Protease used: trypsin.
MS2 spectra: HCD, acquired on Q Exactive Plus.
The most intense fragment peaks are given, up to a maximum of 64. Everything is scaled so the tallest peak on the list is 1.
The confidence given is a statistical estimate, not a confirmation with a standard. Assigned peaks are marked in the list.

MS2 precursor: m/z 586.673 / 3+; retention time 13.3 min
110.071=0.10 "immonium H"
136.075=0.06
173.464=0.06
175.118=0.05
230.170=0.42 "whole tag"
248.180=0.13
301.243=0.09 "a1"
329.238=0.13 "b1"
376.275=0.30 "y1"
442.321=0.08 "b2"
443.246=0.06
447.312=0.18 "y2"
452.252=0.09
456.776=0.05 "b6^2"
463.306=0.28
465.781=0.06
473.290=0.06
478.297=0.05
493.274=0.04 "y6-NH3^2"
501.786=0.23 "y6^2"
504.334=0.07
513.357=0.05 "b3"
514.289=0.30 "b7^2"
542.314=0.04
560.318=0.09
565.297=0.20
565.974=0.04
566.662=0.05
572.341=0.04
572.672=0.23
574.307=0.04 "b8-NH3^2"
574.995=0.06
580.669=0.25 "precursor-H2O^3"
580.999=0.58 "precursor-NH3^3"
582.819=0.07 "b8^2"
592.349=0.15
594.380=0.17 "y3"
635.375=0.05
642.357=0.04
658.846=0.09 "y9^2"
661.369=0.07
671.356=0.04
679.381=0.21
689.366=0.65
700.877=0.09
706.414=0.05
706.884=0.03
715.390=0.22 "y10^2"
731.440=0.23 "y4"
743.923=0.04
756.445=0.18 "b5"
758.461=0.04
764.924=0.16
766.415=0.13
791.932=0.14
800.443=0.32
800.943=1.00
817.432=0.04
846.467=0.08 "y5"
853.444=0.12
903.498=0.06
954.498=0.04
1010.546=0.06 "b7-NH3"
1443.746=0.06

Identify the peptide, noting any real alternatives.
(tmt)-VLAQDRDHFAK(tmt) (99%)

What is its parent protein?
T-complex protein 1 subunit beta (CTHT_0000220, G0RXS5, Chaetomium thermophilum), residues 168 to 178.

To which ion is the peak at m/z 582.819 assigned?
m/z 582.819 is due to b8^2, that is, the first 8 residues (VLAQDRDH), charge 2+.